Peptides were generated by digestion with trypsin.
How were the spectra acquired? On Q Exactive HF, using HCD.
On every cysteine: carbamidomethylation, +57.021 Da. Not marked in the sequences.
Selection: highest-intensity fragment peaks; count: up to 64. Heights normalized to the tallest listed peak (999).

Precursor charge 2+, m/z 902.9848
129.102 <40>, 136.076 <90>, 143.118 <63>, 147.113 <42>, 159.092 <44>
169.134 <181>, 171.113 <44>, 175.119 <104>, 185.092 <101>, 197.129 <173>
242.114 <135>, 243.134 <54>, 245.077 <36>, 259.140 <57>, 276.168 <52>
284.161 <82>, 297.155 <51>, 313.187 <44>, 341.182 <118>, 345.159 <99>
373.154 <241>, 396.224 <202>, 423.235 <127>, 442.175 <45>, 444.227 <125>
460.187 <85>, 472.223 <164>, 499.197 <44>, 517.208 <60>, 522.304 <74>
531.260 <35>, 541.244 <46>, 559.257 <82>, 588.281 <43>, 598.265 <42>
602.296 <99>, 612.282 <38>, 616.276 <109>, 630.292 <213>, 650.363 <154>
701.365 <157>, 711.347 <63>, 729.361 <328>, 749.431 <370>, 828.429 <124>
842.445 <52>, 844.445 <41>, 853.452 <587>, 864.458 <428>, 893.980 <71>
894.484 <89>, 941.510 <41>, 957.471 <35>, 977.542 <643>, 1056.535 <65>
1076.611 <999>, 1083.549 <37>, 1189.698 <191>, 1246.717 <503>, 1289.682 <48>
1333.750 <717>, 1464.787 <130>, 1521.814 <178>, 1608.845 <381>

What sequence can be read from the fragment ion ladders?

A precursor at m/z 902.9848 with charge 2+ means a neutral mass of 1803.955 Da.

y series, read from the C-terminus, beginning at water plus a proton (19.018):
y1 175.119: +156.101 = R
y2 276.168: +101.049 = T
y3 423.235: +147.067 = F
y4 522.304: +99.069 = V
y5 650.363: +128.059 = Q
y6 749.431: +99.068 = V
y7 864.458: +115.027 = D
y8 977.542: +113.084 = L/I
y9 1076.611: +99.069 = V
y10 1189.698: +113.087 = L/I
y11 1246.717: +57.019 = G
y12 1333.750: +87.033 = S
y13 1464.787: +131.037 = M
y14 1521.814: +57.027 = G
y15 1608.845: +87.031 = S
From: last y ion; to: whole peptide (MH+); difference: 196.12 = possibly P + V

b series, read from the N-terminus, starting from a proton (1.007):
b2 197.129: +196.122 = possibly P + V
b3 284.161: +87.032 = S
b4 341.182: +57.021 = G
b5 472.223: +131.041 = M
b6 559.257: +87.034 = S
b7 616.276: +57.019 = G
b8 729.361: +113.085 = L/I
b9 828.429: +99.068 = V
b10 941.510: +113.081 = L/I
b11 1056.535: +115.025 = D

Sequence with mass gaps: [196.122 Da]SGMSGLVLDVQVFTR. Mass does not tell L from I, so L stands for either.

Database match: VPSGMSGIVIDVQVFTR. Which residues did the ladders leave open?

The gap of 196.122 is VP, calculated 196.121.
Total: 1803.955 Da calculated, 1803.955 Da from the precursor.

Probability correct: 99%
Labelled peaks:
mz,ion
175.12,y1+
276.17,y2+
423.24,y3+
522.30,y4+
650.36,y5+
749.43,y6+
864.46,y7+
977.54,y8+
1076.61,y9+
1189.70,y10+
1246.72,y11+
1333.75,y12+
1464.79,y13+
1521.81,y14+
1608.85,y15+
853.45,y16++
197.13,b2+
284.16,b3+
341.18,b4+
472.22,b5+
559.26,b6+
616.28,b7+
729.36,b8+
828.43,b9+
941.51,b10+
1056.54,b11+
259.14,y2-NH3+
844.45,y16-H2O++
541.24,b6-H2O+
598.27,b7-H2O+
711.35,b8-H2O+
169.13,a2+
313.19,a4+
444.23,a5+
531.26,a6+
588.28,a7+
701.37,a8+
893.98,precursor-H2O++
143.12,int GI-CO
171.11,int GI
185.09,int PS
242.11,int PSG
373.15,int PSGM
460.19,int PSGMS
517.21,int PSGMSG
894.48,precursor-H2O++ isotope